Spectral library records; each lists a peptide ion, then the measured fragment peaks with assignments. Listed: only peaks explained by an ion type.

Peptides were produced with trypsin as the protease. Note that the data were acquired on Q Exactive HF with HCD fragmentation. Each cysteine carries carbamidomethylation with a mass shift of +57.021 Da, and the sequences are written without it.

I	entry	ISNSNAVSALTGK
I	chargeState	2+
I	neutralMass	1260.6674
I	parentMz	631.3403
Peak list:
129.102	86 = y1-H2O
130.086	24 = y1-NH3
147.113	42 = y1
171.113	25 = int(AV)
173.128	77 = a2
186.123	19 = y2-H2O
187.144	22 = int(LT-CO)
197.128	20 = int(LT-H2O)
201.123	63 = b2
202.082	42 = int(SN)
204.134	46 = y2
215.139	57 = int(LT)
305.182	47 = y3
418.266	27 = y4
489.304	21 = y5
576.336	100 = y6
675.404	77 = y7
746.441	57 = y8
860.484	45 = y9
947.514	54 = y10
1061.560	39 = y11
1131.563	17 = y12-NH3
1148.589	54 = y12
Certainty: near certain

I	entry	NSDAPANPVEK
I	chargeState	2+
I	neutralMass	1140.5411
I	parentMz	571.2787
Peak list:
129.102	48 = y1-H2O
130.086	8 = y1-NH3
147.113	20 = y1
174.087	29 = a2
184.072	13 = b2-H2O
185.056	10 = b2-NH3
202.082	54 = b2
203.065	6 = int(SD)
258.144	7 = y2-H2O
276.156	9 = y2
283.140	15 = int(PAN)
299.098	11 = b3-H2O
300.081	10 = b3-NH3
317.109	28 = b3
377.708	24 = y7^2
388.145	8 = b4
472.277	44 = y4
586.320	12 = y5
608.307	9 = int(PANPVE)
657.358	13 = y6
754.409	100 = y7
825.447	26 = y8
940.475	25 = y9
Certainty: near certain